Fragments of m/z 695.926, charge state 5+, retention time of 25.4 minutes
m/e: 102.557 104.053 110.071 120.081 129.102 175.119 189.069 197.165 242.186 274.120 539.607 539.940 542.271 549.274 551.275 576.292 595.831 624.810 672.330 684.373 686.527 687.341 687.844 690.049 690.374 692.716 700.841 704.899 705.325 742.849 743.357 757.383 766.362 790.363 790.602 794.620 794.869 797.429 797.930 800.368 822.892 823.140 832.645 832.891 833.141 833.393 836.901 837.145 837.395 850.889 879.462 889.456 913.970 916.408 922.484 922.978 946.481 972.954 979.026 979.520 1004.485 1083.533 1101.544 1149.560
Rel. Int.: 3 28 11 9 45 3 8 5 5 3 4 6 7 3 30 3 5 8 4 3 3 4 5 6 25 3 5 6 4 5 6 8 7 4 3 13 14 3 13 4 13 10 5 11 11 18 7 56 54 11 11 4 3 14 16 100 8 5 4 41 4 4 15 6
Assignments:
ion	m/z
imm M	104.053
imm H	110.071
y_1	175.119
b_2	189.069
y_8++	542.271
y_4	576.292
y_5	705.325
y_12++	742.849
y_12++ M+1	743.357
b_13++	766.362
b_7-NH3	790.363
y_13++	800.368
b_14++	822.892
y_6	833.393
y_14++	850.889
y_15++	916.408
y_7	946.481
y_16++	972.954
y_8	1083.533
First choice: MGLYDRAMVKDNHLMTDGNTEHLQEC(pam)INR (toss-up)
Precursor neutral mass: 3474.594 Da

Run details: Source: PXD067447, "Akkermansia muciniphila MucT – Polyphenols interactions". This sample is of Akkermansia muciniphila ATCC BAA-835 origin. Sample conditions: strain: MucT (ATCC BAA-835); material: cells; medium: basal medium; treatment: vehicle control; time: 12 h. The proteins underwent trypsin digestion. Mass spectrometer: Orbitrap Exploris 480. Fragmentation method: HCD.